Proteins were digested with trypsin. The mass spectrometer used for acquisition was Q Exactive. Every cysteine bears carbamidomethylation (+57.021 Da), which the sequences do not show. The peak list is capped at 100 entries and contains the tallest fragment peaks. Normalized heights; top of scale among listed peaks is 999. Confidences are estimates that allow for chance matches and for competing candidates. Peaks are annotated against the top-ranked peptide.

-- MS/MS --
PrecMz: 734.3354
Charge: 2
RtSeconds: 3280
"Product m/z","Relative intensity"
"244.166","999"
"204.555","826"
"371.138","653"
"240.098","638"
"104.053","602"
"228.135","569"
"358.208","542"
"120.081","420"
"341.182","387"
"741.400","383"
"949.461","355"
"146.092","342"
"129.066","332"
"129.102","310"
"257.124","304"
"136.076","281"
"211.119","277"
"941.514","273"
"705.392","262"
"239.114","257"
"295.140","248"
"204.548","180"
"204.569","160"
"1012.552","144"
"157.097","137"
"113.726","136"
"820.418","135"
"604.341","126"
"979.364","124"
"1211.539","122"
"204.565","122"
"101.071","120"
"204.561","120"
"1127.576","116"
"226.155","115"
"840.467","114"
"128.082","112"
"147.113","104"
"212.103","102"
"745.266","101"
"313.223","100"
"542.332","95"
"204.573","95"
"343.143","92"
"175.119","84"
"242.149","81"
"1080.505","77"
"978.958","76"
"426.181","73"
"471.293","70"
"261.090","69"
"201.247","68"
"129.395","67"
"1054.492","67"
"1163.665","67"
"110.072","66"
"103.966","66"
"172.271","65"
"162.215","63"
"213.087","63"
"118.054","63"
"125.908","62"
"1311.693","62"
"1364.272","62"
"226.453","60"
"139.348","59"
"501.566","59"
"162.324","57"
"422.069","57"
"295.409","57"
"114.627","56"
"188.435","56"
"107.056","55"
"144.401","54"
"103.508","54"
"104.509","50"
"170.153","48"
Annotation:
a1	101.071
M immonium	104.053
y1-H2O	129.102
Y immonium	136.076
y1	147.113
internal NP	212.103
y2-H2O	226.155
b2-H2O	239.114
b2-NH3	240.098
y2	244.166
b2	257.124
internal ME	261.090
y3-NH3	341.182
y3	358.208
b3-NH3	371.138
y4	471.293
y5	542.332
y6	705.392
b6-H2O	745.266
y7	820.418
y8	949.461
b8-H2O	979.364
y9	1080.505
y10	1211.539
Likeliest peptide: QQMMEDYAINPK, probability 0.99
Elemental formula: C62H98N16O21S2 | Calculated monoisotopic mass: 1466.6534 Da | Precursor mass error: +1.9 ppm | Precursor neutral mass: 1466.656 Da
Apparently also in the isolation window: VGALDATVHTVTAGR, charge 2, m/z 734.40; its peaks: b2 157.097, y1 175.119, b3 228.135, y6 604.341, y7 741.400, y8 840.467, y9 941.514, y10 1012.552, y11 1127.576, y13 1311.693